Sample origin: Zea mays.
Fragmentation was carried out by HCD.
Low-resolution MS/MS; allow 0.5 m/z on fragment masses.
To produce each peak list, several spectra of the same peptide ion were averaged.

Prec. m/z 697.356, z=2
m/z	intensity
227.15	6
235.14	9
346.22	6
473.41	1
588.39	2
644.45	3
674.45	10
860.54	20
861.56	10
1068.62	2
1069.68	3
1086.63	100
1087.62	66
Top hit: AVHPEWSPAMLR
ID confidence: fairly high
Lower-ranked matches: -
Mods: none
Chemical formula: C63H96N18O16S
Matched intensity: 89%
Fragment assignments: 473.41 y4-NH3 | 674.45 y6 | 860.54 y7 | 861.56 y7 13C | 1068.62 y9-H2O | 1069.68 y9-NH3 | 1086.63 y9 | 1087.62 y9 13C